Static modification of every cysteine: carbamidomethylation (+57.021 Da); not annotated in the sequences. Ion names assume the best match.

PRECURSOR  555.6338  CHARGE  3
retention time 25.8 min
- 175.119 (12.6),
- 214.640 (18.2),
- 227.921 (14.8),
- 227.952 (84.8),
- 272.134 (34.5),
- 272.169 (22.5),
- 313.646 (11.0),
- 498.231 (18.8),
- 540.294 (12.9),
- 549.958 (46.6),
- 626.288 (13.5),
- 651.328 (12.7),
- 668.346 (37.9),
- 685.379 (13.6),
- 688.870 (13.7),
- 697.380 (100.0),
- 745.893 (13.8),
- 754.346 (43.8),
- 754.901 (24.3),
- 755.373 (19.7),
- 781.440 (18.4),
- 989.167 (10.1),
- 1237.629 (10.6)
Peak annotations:
m/z 175.119: y1+
m/z 272.169: y2+
m/z 214.640: y3++
m/z 685.379: y5+
m/z 697.380: y12++
m/z 754.901: y13++
m/z 272.134: b2+
m/z 498.231: b4+
m/z 626.288: b6+
m/z 313.646: b6++
m/z 754.346: b7+
m/z 1237.629: b11+
m/z 745.893: b13++
m/z 540.294: y4-NH3+
m/z 668.346: y5-NH3+
m/z 781.440: y6-NH3+
m/z 688.870: y12-NH3++
m/z 549.958: p-NH3+++
Suggested sequence: RDPEGAQILQERPR (prob. 99%)
Chemical formula: C69H117N25O23
Calculated mass: 1663.8754 Da
Precursor error: +2.5 ppm
Matched intensity: 77%
Backbone bonds with an ion: 9 of 13
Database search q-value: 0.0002
Protein's organism: Heterocephalus glaber
Stretches of unproven order: P3-E4, G5-A6, Q10-E11

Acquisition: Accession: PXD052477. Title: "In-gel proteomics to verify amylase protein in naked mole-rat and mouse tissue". Species listed for the study: Mus musculus and Heterocephalus glaber. The sample: extract: in-gel tryptic digest. Proteins were digested with trypsin. Instrument: Orbitrap Exploris 480 (fragmentation by HCD).